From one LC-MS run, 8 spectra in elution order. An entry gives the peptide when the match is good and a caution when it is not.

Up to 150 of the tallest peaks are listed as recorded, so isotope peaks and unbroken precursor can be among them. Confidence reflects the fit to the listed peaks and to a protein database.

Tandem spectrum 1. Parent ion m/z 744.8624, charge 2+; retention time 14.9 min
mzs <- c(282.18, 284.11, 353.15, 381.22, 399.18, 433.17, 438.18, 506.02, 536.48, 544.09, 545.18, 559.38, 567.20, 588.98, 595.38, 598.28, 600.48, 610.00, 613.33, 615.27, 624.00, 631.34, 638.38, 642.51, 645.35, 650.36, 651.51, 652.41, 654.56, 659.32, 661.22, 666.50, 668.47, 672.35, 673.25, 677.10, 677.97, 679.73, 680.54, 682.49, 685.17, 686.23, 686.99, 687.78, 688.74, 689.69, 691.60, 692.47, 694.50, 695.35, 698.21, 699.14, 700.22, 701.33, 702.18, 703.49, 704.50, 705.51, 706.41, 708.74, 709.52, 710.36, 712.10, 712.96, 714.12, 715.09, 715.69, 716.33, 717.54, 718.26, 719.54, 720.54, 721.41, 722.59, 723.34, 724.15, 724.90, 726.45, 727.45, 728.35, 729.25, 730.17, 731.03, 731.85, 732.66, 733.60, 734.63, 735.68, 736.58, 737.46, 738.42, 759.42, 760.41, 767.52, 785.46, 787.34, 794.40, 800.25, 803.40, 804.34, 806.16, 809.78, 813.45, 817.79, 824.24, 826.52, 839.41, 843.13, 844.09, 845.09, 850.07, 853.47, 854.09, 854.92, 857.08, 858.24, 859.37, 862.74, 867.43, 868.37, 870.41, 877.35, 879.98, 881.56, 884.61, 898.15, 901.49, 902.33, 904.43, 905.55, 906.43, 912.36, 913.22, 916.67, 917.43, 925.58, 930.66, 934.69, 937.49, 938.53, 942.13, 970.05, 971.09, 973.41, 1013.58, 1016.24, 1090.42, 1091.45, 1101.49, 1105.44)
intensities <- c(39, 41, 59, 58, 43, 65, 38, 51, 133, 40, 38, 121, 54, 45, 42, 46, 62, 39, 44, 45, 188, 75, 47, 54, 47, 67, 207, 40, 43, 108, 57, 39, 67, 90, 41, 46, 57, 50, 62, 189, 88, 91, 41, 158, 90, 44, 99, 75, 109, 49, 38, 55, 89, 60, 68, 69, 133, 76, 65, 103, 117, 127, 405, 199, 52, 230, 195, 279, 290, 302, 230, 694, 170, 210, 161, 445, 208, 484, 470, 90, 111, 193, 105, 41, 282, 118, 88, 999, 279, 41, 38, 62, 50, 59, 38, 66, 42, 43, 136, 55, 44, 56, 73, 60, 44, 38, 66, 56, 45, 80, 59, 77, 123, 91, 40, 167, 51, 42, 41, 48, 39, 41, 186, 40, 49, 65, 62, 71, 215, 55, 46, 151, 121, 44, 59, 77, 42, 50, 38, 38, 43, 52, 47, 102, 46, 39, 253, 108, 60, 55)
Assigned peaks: y4 at 433.17 | y6 +PE at 659.32 | y7 +G at 716.33 | y8 +S at 803.40 | y9 +T at 904.43 | y11 +GE at 1090.42 | y13++ +GV at 624.00 | b4 at 399.18 | b7 +GET at 686.23 | b3-H2O at 282.18 | b4-H2O at 381.22 | b5-H2O at 438.18 | precursor-H2O++ at 735.68 | y8 isotope at 804.34 | y9 isotope at 905.55 | y11 isotope at 1091.45
Best hit: ELGVGETSGPETQGK - 95%

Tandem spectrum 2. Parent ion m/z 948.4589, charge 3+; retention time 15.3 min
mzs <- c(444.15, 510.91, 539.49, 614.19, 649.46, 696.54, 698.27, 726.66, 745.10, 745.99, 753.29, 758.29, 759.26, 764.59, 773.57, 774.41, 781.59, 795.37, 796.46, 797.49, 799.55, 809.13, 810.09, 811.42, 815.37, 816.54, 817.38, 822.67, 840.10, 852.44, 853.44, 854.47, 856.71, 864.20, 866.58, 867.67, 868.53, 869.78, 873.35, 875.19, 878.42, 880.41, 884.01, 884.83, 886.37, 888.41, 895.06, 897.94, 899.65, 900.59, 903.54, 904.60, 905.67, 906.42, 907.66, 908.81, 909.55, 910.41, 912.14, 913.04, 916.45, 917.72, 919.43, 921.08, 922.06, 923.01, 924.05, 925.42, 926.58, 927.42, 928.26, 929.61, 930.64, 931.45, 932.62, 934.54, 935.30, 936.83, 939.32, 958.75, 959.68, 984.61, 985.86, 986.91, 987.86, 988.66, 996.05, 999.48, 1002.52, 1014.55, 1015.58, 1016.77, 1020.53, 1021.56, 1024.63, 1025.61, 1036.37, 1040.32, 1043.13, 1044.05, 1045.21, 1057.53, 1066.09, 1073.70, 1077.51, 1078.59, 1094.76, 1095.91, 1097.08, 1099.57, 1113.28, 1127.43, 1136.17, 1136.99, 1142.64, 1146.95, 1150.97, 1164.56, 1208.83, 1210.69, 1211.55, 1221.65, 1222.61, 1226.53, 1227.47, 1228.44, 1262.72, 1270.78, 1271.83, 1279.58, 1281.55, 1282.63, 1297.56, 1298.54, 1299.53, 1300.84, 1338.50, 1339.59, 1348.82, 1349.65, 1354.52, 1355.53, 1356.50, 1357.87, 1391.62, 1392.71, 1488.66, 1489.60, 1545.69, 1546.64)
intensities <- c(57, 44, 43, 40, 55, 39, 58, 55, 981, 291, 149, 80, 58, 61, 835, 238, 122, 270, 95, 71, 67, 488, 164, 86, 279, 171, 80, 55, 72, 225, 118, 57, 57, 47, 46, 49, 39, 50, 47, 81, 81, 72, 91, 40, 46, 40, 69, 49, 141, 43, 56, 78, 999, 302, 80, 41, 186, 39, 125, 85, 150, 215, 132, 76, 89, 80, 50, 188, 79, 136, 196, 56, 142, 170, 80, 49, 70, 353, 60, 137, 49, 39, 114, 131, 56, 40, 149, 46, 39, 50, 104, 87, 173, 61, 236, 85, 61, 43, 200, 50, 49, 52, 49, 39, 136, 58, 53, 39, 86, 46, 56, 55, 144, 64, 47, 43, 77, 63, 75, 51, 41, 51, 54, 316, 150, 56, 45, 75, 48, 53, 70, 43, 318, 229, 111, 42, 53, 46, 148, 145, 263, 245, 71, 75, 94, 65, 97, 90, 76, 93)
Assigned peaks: none
Best hit: unknown

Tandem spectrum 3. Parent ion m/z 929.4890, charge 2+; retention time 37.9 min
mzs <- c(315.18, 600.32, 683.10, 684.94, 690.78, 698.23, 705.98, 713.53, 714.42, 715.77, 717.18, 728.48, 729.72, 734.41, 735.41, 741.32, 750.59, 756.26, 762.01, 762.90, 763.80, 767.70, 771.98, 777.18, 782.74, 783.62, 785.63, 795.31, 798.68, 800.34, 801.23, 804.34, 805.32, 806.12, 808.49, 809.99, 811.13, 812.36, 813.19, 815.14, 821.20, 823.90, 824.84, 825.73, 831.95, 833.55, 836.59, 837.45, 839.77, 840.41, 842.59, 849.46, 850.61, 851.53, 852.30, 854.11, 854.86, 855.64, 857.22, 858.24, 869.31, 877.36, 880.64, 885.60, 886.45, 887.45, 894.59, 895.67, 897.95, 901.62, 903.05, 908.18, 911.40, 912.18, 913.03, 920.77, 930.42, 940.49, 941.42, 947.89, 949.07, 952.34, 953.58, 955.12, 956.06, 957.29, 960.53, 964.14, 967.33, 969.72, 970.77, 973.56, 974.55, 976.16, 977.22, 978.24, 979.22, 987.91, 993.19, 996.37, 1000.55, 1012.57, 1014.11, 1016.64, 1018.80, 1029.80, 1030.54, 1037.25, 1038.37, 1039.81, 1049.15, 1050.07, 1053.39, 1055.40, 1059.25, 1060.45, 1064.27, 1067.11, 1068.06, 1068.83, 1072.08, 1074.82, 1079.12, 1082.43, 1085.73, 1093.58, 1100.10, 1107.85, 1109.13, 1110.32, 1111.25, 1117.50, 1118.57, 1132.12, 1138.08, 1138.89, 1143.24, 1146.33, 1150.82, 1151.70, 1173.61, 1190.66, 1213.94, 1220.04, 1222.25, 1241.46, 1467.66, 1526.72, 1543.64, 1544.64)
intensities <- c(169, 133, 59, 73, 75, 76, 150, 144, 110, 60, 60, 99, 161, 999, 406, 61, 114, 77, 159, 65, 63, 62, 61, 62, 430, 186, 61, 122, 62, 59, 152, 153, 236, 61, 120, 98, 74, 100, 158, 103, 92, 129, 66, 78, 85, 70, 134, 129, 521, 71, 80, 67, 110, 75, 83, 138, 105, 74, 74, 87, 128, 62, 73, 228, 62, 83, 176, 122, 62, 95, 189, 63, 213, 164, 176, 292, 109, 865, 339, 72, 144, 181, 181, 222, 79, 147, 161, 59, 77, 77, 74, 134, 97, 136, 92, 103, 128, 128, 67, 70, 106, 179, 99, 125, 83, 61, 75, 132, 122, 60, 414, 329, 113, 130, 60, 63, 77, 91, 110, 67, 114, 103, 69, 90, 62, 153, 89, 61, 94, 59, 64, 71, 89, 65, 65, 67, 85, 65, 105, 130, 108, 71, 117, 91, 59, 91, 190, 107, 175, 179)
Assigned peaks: y3 +PAK at 315.18 | y5 +WV at 600.32 | y6 +I at 713.53 | y8 +PY at 973.56 | y9 +G at 1030.54 | b6 at 741.32 | b8 +SG at 885.60 | b13 at 1543.64 | b13-NH3 at 1526.72 | precursor-H2O++ at 920.77 | b8 isotope at 886.45 | y8 isotope at 974.55 | b13 isotope at 1544.64
Best hit: QIIEEQSGPYIWVPAK - 30%

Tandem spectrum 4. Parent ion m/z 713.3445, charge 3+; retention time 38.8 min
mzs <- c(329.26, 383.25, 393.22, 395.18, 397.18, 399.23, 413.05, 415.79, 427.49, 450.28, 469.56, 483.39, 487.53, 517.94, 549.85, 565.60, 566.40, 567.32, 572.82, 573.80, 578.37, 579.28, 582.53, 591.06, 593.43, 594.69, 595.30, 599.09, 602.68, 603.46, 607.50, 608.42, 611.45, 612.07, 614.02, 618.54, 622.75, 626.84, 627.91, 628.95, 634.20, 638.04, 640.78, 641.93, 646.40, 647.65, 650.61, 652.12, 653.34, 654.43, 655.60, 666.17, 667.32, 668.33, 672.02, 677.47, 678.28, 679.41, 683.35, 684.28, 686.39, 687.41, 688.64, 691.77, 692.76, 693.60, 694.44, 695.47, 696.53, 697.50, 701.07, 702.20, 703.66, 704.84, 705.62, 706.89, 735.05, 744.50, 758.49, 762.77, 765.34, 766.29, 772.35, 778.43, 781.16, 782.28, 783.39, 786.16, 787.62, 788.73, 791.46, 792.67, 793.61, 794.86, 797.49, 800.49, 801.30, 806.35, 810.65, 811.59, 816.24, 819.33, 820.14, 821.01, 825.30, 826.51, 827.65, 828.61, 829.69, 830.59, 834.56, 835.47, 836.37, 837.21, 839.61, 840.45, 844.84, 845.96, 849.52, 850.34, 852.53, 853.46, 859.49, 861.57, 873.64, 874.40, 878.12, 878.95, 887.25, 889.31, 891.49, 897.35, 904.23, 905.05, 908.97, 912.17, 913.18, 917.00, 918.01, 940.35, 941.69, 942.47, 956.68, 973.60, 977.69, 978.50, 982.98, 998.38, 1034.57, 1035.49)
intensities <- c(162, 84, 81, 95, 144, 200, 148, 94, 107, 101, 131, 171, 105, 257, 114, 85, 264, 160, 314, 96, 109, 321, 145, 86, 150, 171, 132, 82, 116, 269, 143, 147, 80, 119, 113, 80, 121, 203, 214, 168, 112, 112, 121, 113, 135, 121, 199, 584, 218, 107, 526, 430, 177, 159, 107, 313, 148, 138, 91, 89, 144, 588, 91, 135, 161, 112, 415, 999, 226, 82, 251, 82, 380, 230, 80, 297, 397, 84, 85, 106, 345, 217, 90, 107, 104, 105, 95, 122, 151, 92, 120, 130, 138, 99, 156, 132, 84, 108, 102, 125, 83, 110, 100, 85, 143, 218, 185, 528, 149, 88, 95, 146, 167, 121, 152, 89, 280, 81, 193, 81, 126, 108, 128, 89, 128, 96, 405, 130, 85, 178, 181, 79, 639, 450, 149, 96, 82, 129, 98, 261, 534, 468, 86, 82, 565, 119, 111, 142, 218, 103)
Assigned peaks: y3 +QFR at 450.28 | y4 +E at 579.28 | y5 +W at 765.34 | y6 +A at 836.37 | y9++ +WGF at 614.02 | y13++ at 849.52 | y14++ +G at 878.12 | y15++ +Q at 941.69 | y16++ +A at 977.69 | b13++ at 687.41 | b12++ or y16+++ at 652.12 | y5 isotope at 766.29
Best hit: AIAQGGEREWGFAWEQFR - 99%

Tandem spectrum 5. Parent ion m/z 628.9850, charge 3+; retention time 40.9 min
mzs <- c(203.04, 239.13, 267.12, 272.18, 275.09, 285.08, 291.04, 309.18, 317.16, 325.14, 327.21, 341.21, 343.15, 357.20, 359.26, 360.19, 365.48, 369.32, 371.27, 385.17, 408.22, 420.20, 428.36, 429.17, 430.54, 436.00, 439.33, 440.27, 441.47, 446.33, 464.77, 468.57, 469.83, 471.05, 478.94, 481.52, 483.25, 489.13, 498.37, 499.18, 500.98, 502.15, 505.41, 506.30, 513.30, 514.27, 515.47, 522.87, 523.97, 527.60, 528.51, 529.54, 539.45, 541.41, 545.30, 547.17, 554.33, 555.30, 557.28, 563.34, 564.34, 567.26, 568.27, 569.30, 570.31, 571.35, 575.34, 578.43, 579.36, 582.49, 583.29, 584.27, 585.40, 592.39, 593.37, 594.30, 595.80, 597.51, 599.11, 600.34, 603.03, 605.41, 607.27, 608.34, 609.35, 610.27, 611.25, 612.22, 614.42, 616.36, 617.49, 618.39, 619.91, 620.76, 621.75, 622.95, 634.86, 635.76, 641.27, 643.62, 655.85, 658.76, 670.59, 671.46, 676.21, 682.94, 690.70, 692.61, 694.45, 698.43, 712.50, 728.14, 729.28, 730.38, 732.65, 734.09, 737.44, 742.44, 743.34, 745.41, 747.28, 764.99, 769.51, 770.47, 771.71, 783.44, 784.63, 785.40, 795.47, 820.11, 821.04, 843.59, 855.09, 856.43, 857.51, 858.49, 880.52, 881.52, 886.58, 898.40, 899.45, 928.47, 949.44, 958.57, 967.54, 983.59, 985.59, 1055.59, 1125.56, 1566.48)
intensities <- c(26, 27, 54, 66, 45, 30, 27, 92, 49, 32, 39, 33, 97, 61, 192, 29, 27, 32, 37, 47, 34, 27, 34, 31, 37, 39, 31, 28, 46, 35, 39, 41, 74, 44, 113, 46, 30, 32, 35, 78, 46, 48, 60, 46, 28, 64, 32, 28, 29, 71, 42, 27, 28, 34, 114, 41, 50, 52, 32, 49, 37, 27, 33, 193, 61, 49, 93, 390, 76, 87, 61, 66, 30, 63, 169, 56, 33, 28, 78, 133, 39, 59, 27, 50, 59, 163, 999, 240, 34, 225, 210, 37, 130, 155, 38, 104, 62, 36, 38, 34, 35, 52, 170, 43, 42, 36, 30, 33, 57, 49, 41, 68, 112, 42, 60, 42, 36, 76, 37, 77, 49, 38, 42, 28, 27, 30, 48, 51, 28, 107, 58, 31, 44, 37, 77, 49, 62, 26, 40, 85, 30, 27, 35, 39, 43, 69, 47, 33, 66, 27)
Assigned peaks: y4 at 502.15 | y8 at 928.47 | y10++ +EV at 578.43 | y16+++ at 600.34 | b3 +SSP at 272.18 | b6 +KSE at 616.36 | b7 +I at 729.28 | b9++ +EV at 478.94 | precursor-H2O+++ at 622.95 | b7 isotope at 730.38
Best hit: SSPKSEIEVISEPPEEK - 25%

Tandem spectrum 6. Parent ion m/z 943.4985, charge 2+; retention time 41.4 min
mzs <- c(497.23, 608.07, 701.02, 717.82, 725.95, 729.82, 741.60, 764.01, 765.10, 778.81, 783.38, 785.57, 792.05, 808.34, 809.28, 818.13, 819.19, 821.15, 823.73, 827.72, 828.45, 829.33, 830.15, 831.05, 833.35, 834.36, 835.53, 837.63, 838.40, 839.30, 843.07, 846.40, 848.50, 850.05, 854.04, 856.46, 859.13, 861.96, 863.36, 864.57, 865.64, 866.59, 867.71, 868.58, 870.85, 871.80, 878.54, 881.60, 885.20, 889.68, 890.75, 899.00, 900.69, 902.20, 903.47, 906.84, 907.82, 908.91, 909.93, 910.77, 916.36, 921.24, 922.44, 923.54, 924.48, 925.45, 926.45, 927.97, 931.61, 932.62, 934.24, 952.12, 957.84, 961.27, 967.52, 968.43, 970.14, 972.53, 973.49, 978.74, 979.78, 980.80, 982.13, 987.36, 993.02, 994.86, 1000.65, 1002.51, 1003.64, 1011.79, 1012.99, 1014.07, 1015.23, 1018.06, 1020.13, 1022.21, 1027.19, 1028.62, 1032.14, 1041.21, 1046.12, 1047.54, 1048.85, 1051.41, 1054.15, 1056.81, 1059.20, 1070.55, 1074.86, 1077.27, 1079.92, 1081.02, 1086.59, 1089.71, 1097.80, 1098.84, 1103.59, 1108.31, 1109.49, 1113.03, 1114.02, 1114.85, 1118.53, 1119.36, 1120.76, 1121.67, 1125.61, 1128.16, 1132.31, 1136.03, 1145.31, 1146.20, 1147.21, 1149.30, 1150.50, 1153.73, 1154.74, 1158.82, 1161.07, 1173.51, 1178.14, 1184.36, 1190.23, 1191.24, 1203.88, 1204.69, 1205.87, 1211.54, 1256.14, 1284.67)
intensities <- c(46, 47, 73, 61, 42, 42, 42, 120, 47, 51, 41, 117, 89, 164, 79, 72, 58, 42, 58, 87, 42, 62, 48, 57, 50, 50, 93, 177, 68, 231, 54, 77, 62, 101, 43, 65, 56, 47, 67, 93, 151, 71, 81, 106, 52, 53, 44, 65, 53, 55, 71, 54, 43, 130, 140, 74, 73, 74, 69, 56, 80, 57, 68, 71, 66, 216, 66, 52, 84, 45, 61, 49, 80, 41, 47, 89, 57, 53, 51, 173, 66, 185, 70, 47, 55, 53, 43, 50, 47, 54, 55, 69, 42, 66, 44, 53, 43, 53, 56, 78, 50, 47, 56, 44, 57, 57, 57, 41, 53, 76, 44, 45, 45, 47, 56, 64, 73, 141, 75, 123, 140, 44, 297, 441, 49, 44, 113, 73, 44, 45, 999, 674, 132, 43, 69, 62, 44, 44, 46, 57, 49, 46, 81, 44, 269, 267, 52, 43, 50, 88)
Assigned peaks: none
Best hit: unidentified

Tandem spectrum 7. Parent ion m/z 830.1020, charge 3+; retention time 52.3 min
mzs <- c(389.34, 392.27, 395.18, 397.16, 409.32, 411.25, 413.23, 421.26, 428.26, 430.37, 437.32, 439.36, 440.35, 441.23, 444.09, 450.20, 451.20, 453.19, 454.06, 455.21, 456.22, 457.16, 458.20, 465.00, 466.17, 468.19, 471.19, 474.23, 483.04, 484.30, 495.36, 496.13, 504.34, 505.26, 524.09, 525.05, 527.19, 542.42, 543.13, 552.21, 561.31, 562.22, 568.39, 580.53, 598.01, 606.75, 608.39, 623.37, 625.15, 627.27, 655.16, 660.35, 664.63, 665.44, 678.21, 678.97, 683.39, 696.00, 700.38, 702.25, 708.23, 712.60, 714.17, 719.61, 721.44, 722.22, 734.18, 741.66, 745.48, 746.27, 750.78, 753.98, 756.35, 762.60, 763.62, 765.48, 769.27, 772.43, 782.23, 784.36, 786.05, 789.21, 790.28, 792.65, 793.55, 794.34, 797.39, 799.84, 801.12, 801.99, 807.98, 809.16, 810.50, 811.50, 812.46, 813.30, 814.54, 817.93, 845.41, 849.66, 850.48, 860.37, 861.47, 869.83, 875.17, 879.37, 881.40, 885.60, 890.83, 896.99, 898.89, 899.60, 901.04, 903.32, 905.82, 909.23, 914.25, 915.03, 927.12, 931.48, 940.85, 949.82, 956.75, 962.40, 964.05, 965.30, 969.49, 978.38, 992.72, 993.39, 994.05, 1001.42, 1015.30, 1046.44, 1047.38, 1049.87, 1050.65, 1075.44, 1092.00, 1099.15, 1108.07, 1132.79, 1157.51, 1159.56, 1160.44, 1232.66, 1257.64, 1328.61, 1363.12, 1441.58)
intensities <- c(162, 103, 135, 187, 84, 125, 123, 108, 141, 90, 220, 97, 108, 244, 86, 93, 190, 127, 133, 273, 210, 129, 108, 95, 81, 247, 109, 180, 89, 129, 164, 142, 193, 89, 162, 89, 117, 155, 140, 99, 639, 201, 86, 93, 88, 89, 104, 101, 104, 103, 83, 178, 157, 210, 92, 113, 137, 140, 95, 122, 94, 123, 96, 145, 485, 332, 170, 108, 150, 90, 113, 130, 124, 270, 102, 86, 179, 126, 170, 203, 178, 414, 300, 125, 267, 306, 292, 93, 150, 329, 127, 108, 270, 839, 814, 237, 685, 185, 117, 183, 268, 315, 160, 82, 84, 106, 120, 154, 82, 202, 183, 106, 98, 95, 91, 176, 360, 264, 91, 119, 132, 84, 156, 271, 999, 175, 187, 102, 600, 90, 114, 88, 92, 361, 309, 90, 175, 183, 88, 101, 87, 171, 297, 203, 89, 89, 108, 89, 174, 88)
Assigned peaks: none
Best hit: none found

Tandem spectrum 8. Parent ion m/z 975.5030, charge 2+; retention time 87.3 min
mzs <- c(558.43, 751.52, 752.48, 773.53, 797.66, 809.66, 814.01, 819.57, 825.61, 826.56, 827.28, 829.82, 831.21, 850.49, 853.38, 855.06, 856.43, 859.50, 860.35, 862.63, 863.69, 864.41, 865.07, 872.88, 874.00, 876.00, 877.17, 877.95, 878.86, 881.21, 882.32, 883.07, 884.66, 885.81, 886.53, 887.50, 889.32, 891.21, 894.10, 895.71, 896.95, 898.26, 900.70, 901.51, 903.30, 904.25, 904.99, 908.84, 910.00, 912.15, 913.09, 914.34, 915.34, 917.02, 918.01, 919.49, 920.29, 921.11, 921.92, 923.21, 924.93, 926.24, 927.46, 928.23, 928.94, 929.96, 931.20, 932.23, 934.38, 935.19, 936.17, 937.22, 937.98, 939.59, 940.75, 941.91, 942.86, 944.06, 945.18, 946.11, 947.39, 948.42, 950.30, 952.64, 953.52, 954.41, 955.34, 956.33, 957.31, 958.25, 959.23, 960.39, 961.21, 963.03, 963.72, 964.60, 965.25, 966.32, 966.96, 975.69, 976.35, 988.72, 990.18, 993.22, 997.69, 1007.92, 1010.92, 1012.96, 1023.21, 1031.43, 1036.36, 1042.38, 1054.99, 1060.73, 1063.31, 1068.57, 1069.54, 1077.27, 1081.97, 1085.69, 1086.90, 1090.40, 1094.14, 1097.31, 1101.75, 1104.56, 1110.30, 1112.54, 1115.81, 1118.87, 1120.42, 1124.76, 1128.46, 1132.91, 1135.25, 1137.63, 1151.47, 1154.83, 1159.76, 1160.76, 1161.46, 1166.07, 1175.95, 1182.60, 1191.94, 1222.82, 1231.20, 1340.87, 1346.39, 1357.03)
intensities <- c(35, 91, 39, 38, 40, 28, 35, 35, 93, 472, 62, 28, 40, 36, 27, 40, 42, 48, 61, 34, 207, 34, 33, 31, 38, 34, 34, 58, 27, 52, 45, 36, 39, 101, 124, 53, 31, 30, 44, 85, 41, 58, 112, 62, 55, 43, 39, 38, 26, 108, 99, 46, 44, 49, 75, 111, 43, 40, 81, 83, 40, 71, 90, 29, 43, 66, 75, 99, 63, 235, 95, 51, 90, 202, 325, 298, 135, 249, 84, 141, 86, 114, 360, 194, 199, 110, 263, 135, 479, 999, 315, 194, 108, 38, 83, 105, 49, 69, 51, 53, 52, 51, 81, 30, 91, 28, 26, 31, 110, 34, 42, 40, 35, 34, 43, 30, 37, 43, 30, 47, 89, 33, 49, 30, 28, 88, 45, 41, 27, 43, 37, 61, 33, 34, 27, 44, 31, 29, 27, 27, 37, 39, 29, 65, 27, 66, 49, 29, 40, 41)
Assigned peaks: none
Best hit: not identified

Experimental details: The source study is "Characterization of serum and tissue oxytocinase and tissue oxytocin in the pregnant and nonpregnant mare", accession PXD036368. The origin of the sample is Equus caballus. The proteins underwent trypsin digestion. The instrument was Orbitrap Fusion. MS2 resolution: low (0.5 m/z tolerance).